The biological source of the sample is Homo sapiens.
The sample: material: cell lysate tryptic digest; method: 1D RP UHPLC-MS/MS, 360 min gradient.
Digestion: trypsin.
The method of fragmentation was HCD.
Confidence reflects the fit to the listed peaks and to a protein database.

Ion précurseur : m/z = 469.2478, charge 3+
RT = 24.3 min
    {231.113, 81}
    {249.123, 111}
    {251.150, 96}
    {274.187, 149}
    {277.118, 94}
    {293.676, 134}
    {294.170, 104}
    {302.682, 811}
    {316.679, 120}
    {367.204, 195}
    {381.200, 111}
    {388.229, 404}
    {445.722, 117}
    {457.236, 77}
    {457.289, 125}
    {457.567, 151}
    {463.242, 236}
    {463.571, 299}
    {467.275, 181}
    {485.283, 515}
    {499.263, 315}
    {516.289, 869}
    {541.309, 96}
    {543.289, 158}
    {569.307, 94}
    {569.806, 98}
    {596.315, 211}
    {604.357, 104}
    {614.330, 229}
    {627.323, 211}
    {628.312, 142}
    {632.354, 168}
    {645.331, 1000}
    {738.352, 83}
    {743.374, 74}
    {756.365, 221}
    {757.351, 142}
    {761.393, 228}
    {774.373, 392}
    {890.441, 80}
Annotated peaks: 249.123 = int EF-CO; 274.187 = y2; 277.118 = int EF; 316.679 = b5++; 381.200 = b6++; 388.229 = y3; 445.722 = b7++; 457.289 = a4; 463.242 = precursor-H2O+++; 463.571 = precursor-NH3+++; 467.275 = b4-H2O; 485.283 = b4; 499.263 = y4-NH3; 516.289 = y4; 604.357 = a5; 627.323 = y5-H2O; 632.354 = b5; 645.331 = y5; 756.365 = y6-H2O; 757.351 = y6-NH3; 761.393 = b6; 774.373 = y6; 890.441 = b7
Peptide: RKAEFEEQNVR (prob. 99%)
Modifications: none | Monoisotopic mass: 1404.7110 Da | Error: +7.5 ppm | Cleavages seen: 6 of 10 | Taxon: Homo sapiens | Residues the ladder does not order: R1-E4, V10-R11